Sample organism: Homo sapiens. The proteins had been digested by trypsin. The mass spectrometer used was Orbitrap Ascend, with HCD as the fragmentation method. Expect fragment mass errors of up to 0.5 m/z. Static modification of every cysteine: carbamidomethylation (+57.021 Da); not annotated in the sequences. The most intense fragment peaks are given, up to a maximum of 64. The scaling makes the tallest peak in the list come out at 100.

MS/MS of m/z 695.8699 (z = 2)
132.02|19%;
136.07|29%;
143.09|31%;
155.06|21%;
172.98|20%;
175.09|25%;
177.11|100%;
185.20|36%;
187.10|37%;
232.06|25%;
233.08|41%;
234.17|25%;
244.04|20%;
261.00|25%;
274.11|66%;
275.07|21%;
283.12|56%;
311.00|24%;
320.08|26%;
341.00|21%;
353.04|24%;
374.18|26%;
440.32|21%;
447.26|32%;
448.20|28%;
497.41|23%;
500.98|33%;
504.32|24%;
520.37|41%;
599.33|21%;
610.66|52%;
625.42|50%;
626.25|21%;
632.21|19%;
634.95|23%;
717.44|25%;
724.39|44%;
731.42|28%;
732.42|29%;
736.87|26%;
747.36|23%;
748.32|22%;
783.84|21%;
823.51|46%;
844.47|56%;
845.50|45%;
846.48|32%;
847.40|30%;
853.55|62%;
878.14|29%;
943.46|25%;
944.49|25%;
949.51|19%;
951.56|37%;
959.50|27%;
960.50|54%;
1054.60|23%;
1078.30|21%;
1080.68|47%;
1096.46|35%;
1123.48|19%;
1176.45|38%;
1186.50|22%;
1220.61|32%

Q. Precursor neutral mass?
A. 1389.725 Da = 2 × (m/z − 1.00728).

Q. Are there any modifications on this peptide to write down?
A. Yes, the peptide is modified: a heavy SILAC label on R11.

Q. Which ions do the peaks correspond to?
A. {"136.07": "imm. Y", "185.20": "y1", "283.12": "a2", "440.32": "b3", "497.41": "y4", "625.42": "y5", "626.25": "y5 iso1", "724.39": "y6", "823.51": "y7", "951.56": "y8", "1080.68": "y9"}

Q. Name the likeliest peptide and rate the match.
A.
1. FYEQVVQAIQR[Label:13C(6)15N(4)] (secure)

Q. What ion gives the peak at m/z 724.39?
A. At m/z 724.39 the ion is y6, which denotes the last 6 residues (VQAIQR), charge 1+.

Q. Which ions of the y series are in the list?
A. y1, y4, y5, y6, y7, y8 and y9.